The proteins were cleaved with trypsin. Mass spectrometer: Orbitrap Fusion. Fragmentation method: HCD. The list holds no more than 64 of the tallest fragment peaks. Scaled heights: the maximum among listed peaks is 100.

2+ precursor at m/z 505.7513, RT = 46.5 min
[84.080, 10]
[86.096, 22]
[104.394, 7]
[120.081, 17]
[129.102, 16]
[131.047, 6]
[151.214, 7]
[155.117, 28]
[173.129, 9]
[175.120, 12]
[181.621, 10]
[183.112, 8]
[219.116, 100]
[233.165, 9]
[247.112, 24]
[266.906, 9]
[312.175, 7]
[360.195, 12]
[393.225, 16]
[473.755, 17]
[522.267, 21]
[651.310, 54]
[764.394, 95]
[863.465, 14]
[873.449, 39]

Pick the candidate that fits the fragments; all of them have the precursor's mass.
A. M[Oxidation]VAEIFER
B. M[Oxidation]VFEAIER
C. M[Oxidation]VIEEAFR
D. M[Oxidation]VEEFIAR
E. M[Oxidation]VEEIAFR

C, namely M[Oxidation]VIEEAFR.

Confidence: 99%
Peak assignments:
y1+	175.120
y3+	393.225
y4+	522.267
y5+	651.310
y6+	764.394
y7+	863.465
b2+	247.112
b3+	360.195
b2-CH4SO+	183.112
a2+	219.116
prec-CH4SO++	473.755
imm. L/I	86.096
imm. F	120.081